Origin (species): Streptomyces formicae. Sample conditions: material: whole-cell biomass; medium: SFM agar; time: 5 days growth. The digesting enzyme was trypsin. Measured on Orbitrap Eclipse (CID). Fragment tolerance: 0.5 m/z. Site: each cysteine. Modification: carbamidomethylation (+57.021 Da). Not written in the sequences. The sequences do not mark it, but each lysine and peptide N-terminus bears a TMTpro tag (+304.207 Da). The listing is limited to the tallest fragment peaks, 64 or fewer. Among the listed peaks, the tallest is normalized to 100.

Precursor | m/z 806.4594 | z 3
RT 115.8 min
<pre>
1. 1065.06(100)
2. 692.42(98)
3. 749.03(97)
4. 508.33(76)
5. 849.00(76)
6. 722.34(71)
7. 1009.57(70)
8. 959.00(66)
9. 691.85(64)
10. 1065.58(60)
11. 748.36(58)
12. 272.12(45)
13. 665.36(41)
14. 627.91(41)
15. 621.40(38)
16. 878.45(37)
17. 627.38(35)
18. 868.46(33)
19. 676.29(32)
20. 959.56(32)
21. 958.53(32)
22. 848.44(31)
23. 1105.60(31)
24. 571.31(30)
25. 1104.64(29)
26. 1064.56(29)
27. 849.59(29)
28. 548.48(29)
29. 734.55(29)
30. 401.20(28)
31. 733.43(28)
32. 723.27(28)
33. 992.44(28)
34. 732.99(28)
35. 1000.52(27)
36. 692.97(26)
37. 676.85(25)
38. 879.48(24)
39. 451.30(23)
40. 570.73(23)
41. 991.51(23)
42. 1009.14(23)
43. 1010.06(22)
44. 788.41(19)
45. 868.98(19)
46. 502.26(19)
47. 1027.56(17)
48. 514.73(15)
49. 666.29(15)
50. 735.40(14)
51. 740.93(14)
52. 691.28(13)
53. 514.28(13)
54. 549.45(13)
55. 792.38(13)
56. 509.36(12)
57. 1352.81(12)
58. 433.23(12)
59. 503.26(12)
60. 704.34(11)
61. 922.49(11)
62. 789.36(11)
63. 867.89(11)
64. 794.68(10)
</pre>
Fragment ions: 272.12 = y2; 401.20 = y3; 433.23 = b1; 502.26 = y4; 627.38 = b9²⁺; 665.36 = y5; 666.29 = y5 iso1; 691.85 = b10²⁺; 704.34 = y6-H2O; 722.34 = y6; 723.27 = y6 iso1; 748.36 = b11²⁺; 792.38 = y7-NH3; 849.00 = b13²⁺; 922.49 = y8; 959.00 = b15²⁺; 1009.14 = b16²⁺; 1027.56 = b7; 1064.56 = b17-H2O²⁺
Candidate sequences:
#1 QPLLGDVLLELLSGYTEPR: 90%
Modifications: only the fixed ones | Intensity explained: 32% | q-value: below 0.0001 | Organism: Streptomyces formicae | Order not shown by the fragments: P2-V7, L12-S13, P18-R19